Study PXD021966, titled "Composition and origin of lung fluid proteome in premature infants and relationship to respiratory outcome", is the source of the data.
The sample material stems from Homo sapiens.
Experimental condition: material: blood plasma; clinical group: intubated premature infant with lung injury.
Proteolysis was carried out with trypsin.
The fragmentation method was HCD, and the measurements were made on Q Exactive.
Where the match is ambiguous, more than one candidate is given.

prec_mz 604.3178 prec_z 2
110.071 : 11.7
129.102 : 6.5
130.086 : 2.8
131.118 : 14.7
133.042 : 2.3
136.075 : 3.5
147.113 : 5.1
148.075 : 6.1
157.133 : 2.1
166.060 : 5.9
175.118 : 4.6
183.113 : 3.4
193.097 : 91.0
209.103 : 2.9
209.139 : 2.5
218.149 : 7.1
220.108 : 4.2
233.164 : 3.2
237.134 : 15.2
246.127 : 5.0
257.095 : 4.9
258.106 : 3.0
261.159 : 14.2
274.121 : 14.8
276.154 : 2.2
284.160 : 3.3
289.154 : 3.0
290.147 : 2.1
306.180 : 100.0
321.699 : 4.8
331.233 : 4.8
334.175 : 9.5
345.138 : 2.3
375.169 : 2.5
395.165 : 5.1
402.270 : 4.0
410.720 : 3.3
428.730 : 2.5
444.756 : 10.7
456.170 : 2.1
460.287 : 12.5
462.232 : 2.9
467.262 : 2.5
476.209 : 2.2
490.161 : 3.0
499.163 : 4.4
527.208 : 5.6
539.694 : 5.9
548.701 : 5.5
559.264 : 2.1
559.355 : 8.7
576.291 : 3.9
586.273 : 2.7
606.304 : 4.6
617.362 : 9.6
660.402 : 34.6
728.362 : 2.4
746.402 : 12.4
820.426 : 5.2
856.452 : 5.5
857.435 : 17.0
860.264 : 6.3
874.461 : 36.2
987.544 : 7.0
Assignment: (cam)-YIQESQALAK 80%
Observed mass: 1206.621 Da
Fragment matches:
mz,ion
129.102,y1-H2O+
130.086,y1-NH3+
136.075,Y immonium
147.113,y1+
193.097,a1+
218.149,y2+
258.106,int(QE)
306.180,a2+
331.233,y3+
334.175,b2+
345.138,int(QES)
402.270,y4+
428.730,y8-H2O++
462.232,b3+
617.362,y6+
746.402,y7+
856.452,y8-H2O+
857.435,y8-NH3+
874.461,y8+
987.544,y9+